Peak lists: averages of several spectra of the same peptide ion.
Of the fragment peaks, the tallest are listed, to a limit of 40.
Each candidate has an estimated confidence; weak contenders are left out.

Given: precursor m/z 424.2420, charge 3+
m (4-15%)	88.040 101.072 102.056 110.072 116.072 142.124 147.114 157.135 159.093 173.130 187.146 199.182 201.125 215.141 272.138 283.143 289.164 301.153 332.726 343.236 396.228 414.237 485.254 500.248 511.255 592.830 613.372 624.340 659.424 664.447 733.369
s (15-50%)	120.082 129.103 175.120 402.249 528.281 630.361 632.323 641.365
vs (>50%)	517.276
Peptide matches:
  DGKINLLDLNR	0.99
Matched intensity: 60%; Cleavages seen: 8 of 10
Matched peaks: 175.120 y1 +R, 289.164 y2 +N, 402.249 y3 +L, 517.276 y4 +D, 630.361 y5 +L, 301.153 b3 +DGK, 414.237 b4 +I, 528.281 b5 +N, 641.365 b6 +L, 272.138 y2-NH3, 500.248 y4-NH3, 283.143 b3-H2O, 396.228 b4-H2O, 511.255 b5-NH3, 624.340 b6-NH3, 88.040 a1, 613.372 a6

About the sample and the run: Organism of origin: Escherichia coli. MS/MS fragmentation: HCD.